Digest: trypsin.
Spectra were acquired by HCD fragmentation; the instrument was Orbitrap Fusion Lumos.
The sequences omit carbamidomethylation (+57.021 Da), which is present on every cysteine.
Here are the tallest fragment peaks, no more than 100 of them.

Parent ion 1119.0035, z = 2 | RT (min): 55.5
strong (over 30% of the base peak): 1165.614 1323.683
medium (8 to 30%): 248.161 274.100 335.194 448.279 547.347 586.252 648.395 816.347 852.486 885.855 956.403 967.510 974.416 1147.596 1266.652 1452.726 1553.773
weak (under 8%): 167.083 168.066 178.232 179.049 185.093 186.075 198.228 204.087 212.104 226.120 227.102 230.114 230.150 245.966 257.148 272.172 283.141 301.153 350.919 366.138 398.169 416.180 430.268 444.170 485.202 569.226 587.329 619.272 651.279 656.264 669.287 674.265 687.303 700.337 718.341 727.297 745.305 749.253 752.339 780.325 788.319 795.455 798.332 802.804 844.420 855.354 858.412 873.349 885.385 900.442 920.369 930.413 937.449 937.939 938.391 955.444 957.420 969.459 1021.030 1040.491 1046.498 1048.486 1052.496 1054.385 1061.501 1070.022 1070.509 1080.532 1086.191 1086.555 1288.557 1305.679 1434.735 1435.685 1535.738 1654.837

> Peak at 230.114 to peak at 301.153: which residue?
Observed difference: 71.039. Matching residue: alanine (A). Residue mass: 71.037.

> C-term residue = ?
Lysine, written K.

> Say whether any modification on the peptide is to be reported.
Yes, this peptide carries phosphorylation on S6.

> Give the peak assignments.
{"248.16": "y2+", "335.19": "y3+", "448.28": "y4+", "547.35": "y5+", "648.40": "y6+", "852.49": "y8+", "967.51": "y9+", "1165.61": "y11+", "1266.65": "y12+", "1323.68": "y13+", "1452.73": "y14+", "1553.77": "y15+", "1654.84": "y16+", "230.11": "b3+", "301.15": "b4+", "416.18": "b5+", "230.15": "y2-H2O+", "430.27": "y4-H2O+", "1147.60": "y11-H2O+", "1305.68": "y13-H2O+", "212.10": "b3-H2O+", "283.14": "b4-H2O+", "398.17": "b5-H2O+", "485.20": "b6-H3PO4+", "586.25": "b7-H3PO4+", "687.30": "b8-H3PO4+", "816.35": "b9-H3PO4+", "974.42": "b11-H3PO4+", "1054.39": "b11-H2O+", "619.27": "int PTDGFT"}

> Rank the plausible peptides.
{"AASADS[Phospho]TTEGTPTDGFTVLSTK": "fairly confident, 90%", "AASADST[Phospho]TEGTPTDGFTVLSTK": "doubtful, 5%"}
Too few site-determining ions to place the modification firmly.

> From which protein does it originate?
Core histone macro-H2A.1 (Macroh2a1, Q9QZQ8), residues 168 to 189.

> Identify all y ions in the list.
y2, y3, y4, y5, y6, y8, y9, y11, y12, y13, y14, y15 and y16.